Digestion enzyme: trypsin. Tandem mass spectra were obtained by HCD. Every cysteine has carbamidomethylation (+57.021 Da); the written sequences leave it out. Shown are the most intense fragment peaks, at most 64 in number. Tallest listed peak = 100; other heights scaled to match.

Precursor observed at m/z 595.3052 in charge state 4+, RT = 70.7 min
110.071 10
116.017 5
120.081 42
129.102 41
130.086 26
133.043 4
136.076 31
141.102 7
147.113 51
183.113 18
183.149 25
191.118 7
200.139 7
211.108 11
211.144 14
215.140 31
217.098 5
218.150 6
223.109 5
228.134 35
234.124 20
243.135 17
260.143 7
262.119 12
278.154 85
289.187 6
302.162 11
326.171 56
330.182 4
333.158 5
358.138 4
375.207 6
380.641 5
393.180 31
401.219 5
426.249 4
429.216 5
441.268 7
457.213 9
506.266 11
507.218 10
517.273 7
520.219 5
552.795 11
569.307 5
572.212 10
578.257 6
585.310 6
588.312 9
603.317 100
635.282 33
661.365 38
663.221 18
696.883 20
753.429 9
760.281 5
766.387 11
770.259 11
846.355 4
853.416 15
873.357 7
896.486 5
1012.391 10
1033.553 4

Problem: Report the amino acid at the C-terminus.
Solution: K, lysine.

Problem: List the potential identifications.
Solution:
- VCQDCPLLAPLN[+0.9840]DTRVVHAAK (confidence 0.85)
- VQCDCPLLAPLN[+0.9840]DTRVVHAAK (confidence 0.05)

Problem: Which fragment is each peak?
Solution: 147.113 y1 +K, 218.150 y2 +A, 289.187 y3 +A, 426.249 y4 +H, 441.268 y8^2, 661.365 y12^2, 696.883 y13^2 +A, 753.429 y14^2 +L, 663.221 b5, 760.281 b6 +P, 873.357 b7 +L, 129.102 y1-18, 130.086 y1-17, 200.139 y2-18, 110.071 immonium H, 133.043 immonium C(cam)

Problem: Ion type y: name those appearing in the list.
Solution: y1, y2, y3, y4, y8, y12, y13 and y14.

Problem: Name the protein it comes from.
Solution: Alpha-2-HS-glycoprotein (AHSG, P02765), residues 145 to 165.